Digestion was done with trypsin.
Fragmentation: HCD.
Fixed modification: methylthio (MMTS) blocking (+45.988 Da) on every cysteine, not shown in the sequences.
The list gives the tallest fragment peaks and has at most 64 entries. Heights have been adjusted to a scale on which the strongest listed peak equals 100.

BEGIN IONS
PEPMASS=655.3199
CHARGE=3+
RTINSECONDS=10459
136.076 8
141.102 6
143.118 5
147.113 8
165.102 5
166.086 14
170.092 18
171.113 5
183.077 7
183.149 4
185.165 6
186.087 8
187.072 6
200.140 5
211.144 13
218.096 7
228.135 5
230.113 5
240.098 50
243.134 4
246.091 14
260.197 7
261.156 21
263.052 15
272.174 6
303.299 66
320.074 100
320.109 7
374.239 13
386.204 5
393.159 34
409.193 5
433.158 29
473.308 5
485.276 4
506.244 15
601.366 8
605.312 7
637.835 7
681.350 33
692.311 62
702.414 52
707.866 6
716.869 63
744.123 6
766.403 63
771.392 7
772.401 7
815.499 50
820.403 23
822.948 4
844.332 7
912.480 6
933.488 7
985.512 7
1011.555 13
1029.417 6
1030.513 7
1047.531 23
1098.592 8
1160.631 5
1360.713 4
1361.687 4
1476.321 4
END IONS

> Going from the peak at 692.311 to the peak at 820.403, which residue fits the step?
Observed difference: 128.092. Matching residue: lysine (K). Residue mass: 128.095.

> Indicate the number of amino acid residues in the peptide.
The peptide has 18 residues.

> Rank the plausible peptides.
(+42.01)-ACGLVASNLNLKPGECLK
Probability correct: 99%

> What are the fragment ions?
143.118 (internal GL-CO), 147.113 (y1), 171.113 (internal GL), 187.072 (internal GE), 200.140 (internal NL-CO), 228.135 (internal NL), 260.197 (y2), 263.052 (b2), 320.074 (b3), 320.109 (internal CGL), 386.204 (internal ASNL), 409.193 (y3), 433.158 (b4), 637.835 (y11^2), 681.350 (y12^2), 692.311 (y6), 707.866 (y13-H2O^2), 716.869 (y13^2), 766.403 (y14^2), 820.403 (y7), 822.948 (y15^2), 933.488 (y8), 1030.513 (y9-NH3), 1047.531 (y9), 1361.687 (y12)

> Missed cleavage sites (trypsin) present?
Zero missed sites.

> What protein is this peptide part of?
Galectin-1 (Lgals1, P16045), residues 2 to 19.

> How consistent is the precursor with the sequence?
A theoretical m/z of 655.3206 puts the error at -1.0 ppm.

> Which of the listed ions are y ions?
y1, y2, y3, y6, y7, y8, y9, y11, y12, y13, y14 and y15.